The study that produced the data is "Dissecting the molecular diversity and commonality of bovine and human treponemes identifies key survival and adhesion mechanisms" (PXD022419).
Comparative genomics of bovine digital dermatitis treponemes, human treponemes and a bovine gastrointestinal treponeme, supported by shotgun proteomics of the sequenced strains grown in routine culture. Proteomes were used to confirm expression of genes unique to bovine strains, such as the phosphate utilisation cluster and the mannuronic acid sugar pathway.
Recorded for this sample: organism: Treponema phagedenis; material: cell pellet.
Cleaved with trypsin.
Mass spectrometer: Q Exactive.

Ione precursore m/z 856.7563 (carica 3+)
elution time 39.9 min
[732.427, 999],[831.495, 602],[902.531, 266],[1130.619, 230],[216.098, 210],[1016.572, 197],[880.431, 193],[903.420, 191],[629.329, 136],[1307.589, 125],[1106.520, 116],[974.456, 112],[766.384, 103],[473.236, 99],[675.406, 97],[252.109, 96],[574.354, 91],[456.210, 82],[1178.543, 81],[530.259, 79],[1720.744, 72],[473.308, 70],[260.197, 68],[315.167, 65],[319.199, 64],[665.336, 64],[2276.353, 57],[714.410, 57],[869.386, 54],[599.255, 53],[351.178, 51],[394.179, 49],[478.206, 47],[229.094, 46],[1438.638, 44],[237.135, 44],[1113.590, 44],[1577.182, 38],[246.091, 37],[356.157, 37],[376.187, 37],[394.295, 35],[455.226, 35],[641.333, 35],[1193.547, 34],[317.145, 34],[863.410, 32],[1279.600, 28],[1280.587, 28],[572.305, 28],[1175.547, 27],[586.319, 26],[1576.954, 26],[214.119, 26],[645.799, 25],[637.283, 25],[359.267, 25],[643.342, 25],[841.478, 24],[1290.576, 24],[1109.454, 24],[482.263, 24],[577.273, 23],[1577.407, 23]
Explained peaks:
| m/z | ion |
|---|---|
| 260.20 | y2 |
| 359.27 | y3 |
| 473.31 | y4 |
| 574.35 | y5 |
| 675.41 | y6 |
| 732.43 | y7 |
| 831.50 | y8 |
| 902.53 | y9 |
| 1016.57 | y10 |
| 1130.62 | y11 |
| 216.10 | b2 |
| 317.15 | b3 |
| 530.26 | b5 |
| 629.33 | b6 |
| 766.38 | b7 |
| 880.43 | b8 |
| 1106.52 | b10 |
| 1193.55 | b11 |
| 1307.59 | b12 |
| 1438.64 | b13 |
| 869.39 | b16^2 |
| 714.41 | y7-H2O |
| 1113.59 | y11-NH3 |
| 863.41 | b8-NH3 |
| 1175.55 | b11-H2O |
| 1290.58 | b12-NH3 |
| 1720.74 | b16-NH3 |
| 1279.60 | a12 |
| 214.12 | NV internal |
| 229.09 | NN internal |
| 237.14 | VH internal |
| 246.09 | NM internal |
| 252.11 | HN internal |
| 315.17 | TNV internal |
| 351.18 | VHN internal |
| 478.21 | HNPE internal |
Top candidate: TNTNVVHNPESNMNNAVGTTNVLK (99%)
Mods: none
Precursor mass error: +2.8 ppm
Matched intensity: 77%
Backbone bonds with an ion: 19 of 23
Protein: Aminohydrolase SsnA (ssnA, A0A0B7GW06)
Protein positions: 274-297
Observed mass: 2567.247 Da
Residues the ladder does not order: T1-N2, N4-V5, P9-E10, L23-K24